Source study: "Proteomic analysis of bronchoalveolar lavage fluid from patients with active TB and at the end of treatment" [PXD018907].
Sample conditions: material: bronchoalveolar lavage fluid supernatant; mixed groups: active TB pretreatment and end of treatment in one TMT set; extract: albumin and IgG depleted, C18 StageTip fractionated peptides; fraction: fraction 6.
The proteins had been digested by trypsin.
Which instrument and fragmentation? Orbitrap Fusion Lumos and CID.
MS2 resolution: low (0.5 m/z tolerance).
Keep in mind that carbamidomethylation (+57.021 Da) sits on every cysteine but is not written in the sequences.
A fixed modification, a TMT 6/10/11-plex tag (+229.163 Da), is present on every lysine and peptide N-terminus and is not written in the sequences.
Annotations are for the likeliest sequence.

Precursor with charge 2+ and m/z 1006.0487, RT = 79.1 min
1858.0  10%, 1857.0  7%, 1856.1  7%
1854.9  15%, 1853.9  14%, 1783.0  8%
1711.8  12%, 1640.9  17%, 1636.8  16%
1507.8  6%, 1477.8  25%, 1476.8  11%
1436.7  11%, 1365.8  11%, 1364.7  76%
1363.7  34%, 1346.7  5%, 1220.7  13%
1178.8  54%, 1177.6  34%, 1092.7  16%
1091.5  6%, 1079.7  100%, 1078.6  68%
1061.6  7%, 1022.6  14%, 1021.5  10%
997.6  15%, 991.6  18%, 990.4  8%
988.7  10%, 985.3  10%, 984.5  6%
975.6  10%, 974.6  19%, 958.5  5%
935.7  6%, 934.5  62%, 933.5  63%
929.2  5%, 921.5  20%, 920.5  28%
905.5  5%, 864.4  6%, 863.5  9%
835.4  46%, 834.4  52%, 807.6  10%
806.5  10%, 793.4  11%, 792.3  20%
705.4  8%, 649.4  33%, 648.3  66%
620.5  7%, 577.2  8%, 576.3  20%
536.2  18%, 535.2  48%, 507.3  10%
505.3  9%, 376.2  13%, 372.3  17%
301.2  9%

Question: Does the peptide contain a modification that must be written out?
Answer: No, none to report.

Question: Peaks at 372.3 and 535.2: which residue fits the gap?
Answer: The gap amounts to 162.9; the matching residue is tyrosine (Y) at residue mass 163.1.

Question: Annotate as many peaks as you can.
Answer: 376.2 y1, 505.3 y2, 576.3 y3, 705.4 y4, 792.3 y5, 863.5 y6, 920.5 y7, 1021.5 y8, 1078.6 y9, 1177.6 y10, 1363.7 y11, 1476.8 y12, 301.2 b1, 372.3 b2, 535.2 b3, 648.3 b4, 834.4 b5, 933.5 b6, 1091.5 b8, 1061.6 y9-NH3, 1346.7 y11-NH3, 507.3 a3, 620.5 a4, 806.5 a5, 905.5 a6, 536.2 b3 isotope, 577.2 y3 isotope, 649.4 b4 isotope, 793.4 y5 isotope, 864.4 y6 isotope, 921.5 y7 isotope

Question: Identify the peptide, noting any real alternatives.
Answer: AAYLWVGTGASEAEK (confidence 0.99)

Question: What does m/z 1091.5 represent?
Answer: m/z 1091.5 is due to b8, that is, the first 8 residues (AAYLWVGT), charge 1+.

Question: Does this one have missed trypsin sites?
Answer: No site was missed.

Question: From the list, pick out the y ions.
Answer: y1, y2, y3, y4, y5, y6, y7, y8, y9, y10, y11 and y12.